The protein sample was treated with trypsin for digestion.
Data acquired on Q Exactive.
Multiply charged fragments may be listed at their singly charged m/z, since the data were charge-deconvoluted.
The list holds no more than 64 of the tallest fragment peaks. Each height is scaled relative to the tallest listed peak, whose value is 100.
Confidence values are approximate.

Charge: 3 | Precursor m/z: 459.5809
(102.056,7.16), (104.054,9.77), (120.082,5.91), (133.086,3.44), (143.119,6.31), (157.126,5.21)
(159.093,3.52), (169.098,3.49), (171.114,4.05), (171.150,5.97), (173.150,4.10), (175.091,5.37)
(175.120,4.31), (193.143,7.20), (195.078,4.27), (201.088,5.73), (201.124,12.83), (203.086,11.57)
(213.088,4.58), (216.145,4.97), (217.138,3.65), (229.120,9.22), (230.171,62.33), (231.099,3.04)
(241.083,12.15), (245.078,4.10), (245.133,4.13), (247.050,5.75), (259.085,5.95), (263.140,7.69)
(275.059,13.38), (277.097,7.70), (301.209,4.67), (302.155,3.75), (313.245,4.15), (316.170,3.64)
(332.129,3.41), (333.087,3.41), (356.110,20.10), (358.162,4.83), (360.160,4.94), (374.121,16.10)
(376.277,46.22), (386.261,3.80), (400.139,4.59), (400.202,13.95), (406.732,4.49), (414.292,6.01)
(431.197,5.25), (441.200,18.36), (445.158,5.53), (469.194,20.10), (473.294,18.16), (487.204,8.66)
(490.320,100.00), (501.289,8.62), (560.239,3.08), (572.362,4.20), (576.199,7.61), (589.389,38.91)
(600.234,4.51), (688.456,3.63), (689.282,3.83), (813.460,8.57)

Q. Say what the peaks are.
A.
| m/z | ion |
|---|---|
| 490.320 | y2 |
| 230.171 | tag ion |
| 376.277 | y1 |
| 589.389 | y3 |
| 356.110 | b3-18 |
| 469.194 | b4-18 |
| 473.294 | y2-17 |
| 374.121 | b3 |
| 201.124 | internal-DI-28 |
| 241.083 | b2-18 |
| 203.086 | internal-MA |
| 104.054 | imm M |
| 229.120 | internal-DI |
| 487.204 | b4 |
| 102.056 | a1 |
| 143.119 | internal-AV-28 |
| 175.091 | internal-MA-28 |
| 431.197 | internal-DIMA |
| 360.160 | internal-DIM |
| 358.162 | internal-EDI |
| 600.234 | b5-18 |
| 572.362 | y3-17 |
| 245.133 | internal-IM |
| 245.078 | internal-ED |
| 171.114 | internal-AV |
| 689.282 | b6 |
| 302.155 | internal-MAV |
| 217.138 | internal-IM-28 |
| 316.170 | internal-IMA |
| 688.456 | y4 |
| 231.099 | a2 |

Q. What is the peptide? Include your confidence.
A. EEDIMAVVNK[TMT6plex] (prob. 0.99)

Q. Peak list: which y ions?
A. y1, y2, y3 and y4.

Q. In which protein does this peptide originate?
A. Co-chaperonin GroES (groES, Q0KDR8), residues 87 to 96.

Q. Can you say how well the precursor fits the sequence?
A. The m/z calculates to 459.5813, so the error is -0.8 ppm.

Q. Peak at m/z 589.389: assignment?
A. The ion at m/z 589.389 is y3, corresponding to the last 3 residues (VNK), charge 1+.